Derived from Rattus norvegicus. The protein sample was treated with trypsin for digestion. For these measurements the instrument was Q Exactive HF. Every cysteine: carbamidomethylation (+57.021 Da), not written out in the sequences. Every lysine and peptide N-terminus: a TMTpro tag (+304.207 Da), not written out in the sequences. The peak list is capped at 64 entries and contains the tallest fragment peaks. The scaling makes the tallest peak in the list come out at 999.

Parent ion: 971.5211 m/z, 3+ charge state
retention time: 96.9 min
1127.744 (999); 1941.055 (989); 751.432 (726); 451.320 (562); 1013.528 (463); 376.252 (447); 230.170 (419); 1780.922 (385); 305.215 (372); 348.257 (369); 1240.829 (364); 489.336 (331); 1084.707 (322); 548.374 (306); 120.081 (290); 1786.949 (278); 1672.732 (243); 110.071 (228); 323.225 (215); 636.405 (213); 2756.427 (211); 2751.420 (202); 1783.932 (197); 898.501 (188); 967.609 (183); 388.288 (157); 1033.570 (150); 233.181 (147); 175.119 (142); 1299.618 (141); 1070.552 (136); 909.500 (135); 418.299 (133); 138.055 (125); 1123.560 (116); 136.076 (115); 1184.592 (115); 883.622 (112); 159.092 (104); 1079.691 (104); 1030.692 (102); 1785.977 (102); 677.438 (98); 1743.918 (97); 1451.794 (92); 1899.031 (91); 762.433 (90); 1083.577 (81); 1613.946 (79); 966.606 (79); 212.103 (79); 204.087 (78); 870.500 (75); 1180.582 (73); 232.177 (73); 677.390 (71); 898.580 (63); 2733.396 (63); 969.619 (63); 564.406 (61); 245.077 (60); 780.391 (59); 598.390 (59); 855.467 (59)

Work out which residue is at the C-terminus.
Residue: lysine (K).

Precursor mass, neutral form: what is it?
Computed: 2911.541 Da. Method: (m/z − 1.00728) × 3.

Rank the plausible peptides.
ALFDFN[Deamidated]GNDEEDLPFKK
Estimated confidence: confident
Other possibilities: none found

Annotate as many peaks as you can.
  120.08 immonium F
  245.08 internal DE
  305.22 cleaved tag
  348.26 a(1)
  376.25 b(1)
  451.32 y(1)
  489.34 b(2)
  636.41 b(3)
  751.43 b(4)
  870.50 a(5)
  883.62 y(2)
  898.50 b(5)
  1013.53 b(6)
  1030.69 y(3)
  1070.55 b(7)
  1127.74 y(4)
  1184.59 b(8)
  1240.83 y(5)
  1299.62 b(9)
  1613.95 y(8)
  1672.73 b(12)